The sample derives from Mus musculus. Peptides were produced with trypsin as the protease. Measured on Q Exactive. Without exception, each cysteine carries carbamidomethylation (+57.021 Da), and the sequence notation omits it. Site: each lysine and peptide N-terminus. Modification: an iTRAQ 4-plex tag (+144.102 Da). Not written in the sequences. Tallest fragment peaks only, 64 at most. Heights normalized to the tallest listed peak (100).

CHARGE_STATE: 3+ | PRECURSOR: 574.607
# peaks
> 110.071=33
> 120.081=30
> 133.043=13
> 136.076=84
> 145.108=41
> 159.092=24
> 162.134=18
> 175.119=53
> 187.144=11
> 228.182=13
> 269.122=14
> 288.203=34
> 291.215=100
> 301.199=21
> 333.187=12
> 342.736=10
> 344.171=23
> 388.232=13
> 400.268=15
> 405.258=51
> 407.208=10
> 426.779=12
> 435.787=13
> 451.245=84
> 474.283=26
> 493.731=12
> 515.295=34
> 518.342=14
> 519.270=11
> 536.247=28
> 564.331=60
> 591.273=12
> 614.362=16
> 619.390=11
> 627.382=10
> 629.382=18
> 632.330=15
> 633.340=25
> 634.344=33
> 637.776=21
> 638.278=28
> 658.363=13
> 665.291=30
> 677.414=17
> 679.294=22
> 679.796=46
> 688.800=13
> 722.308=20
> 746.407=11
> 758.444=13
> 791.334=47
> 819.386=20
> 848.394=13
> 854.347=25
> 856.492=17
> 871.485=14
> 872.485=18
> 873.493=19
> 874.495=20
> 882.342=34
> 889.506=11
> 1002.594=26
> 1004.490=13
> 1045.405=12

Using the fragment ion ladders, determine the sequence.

The neutral mass calculated from the precursor m/z 574.607 and charge 3+ is 1720.799 Da.

From a start of water plus a proton (19.018), the y ions read from the C-terminal end:
y1 291.215: +272.197 = K(+144.10)
y2 451.245: +160.030 = C(+57.02)
y3 564.331: +113.086 = L/I
y4 677.414: +113.083 = L/I
Last y -> MH+ (whole peptide): 1044.39 = a gap, left open

Start at 1.007 (a proton) and follow the b series from the N-terminus:
b2 407.208: +406.201 = a gap consistent with D + F, or M + M, after taking off the terminal +144.10
b3 536.247: +129.039 = E
b4 665.291: +129.044 = E
b5 722.308: +57.017 = G
b6 882.342: +160.034 = C(+57.02)
b7 1045.405: +163.063 = Y

Putting the steps together: <406.201>EEGCYLLCK. This is not a full sequence. L is written for L/I.

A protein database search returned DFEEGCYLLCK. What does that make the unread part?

[iTRAQ4plex]-DF weighs 406.197, for the gap of 406.201.
Peptide mass: 1720.804 Da (calculated).

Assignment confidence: 99%
Matched peaks: 120.08: imm(F), 133.04: imm(C(cam)), 136.08: imm(Y), 145.11: cleaved tag, 291.22: y1, 407.21: b2, 451.25: y2, 536.25: b3, 564.33: y3, 665.29: b4, 677.41: y4, 722.31: b5, 854.35: a6, 882.34: b6, 1045.41: b7